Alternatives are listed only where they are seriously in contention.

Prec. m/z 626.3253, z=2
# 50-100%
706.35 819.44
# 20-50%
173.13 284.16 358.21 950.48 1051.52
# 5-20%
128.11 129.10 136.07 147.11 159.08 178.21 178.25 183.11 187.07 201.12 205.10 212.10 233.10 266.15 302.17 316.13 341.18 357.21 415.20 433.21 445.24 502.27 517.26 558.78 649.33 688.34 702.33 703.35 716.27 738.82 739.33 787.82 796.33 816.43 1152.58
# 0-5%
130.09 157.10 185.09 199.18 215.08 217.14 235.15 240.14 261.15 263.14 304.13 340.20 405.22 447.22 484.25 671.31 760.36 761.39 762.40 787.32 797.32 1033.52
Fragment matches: 147.11 -> y1, 261.15 -> y2, 358.21 -> y3, 445.24 -> y4, 502.27 -> y5, 649.33 -> y6, 706.35 -> y7, 819.44 -> y8, 950.48 -> y9, 1051.52 -> y10, 1152.58 -> y11, 201.12 -> b2, 302.17 -> b3, 433.21 -> b4, 129.10 -> y1-18, 130.09 -> y1-17, 340.20 -> y3-18, 341.18 -> y3-17, 484.25 -> y5-18, 688.34 -> y7-18, 1033.52 -> y10-18, 517.26 -> y10-18(2+), 183.11 -> b2-18, 284.16 -> b3-18, 415.20 -> b4-18, 173.13 -> a2, 405.22 -> a4, 157.10 -> int. SP-28, 185.09 -> int. SP, 205.10 -> int. TM-28, 212.10 -> int. PN, 233.10 -> int. TM
Ranked matches: {"VTTMIGFGSPNK": 0.99}
Monoisotopic mass: 1250.6329 Da; Explained intensity: 73%; Source protein: Uncharacterized protein (I4F81_011448, A0ACC3CFC2); Order not shown by the fragments: none

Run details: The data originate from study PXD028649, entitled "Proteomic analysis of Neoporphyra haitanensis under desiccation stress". Sample: Pyropia haitanensis. Experimental condition: material: thalli; treatment: hydrated (control). Protein cleavage by trypsin. Fragmentation: HCD; instrument: Orbitrap Fusion Lumos.